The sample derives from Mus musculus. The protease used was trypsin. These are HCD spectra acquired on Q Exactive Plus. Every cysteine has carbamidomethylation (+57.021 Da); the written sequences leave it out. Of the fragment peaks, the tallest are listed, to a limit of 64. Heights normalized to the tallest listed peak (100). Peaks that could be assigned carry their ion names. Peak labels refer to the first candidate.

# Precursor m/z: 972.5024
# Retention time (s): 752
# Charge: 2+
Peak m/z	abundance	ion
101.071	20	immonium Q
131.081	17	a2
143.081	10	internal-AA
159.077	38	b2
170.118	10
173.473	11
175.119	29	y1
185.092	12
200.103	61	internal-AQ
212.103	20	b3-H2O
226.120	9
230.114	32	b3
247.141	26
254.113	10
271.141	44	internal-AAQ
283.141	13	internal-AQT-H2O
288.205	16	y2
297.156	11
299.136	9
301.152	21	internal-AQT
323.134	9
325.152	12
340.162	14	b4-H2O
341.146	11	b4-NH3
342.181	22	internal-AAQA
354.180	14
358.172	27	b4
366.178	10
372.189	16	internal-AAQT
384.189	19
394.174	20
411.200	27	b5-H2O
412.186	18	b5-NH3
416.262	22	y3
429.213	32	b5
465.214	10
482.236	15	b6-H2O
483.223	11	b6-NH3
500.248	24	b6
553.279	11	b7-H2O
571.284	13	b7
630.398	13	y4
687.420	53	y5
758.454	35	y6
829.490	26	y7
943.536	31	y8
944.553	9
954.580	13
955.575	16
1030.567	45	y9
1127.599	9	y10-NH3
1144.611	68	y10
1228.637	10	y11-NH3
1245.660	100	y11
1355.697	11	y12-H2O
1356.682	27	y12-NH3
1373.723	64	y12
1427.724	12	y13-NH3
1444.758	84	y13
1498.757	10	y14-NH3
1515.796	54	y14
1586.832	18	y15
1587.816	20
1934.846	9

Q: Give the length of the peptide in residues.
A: It has 19 residues.

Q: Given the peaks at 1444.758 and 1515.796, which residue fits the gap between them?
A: gap=71.038; residue=alanine (A); residue mass=71.037

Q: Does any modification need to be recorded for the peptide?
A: Yes, the peptide carries hydroxyisobutyrylation on K16.

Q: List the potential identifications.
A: SAAQAAAQTNSNAAGK[+86.0368]QLR (confidence 90%)

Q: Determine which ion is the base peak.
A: The annotation at m/z 1245.660 is y11, which stands for the last 11 residues (TNSNAAGKQLR), charge 1+.

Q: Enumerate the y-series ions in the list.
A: y1, y2, y3, y4, y5, y6, y7, y8, y9, y10, y11, y12, y13, y14 and y15.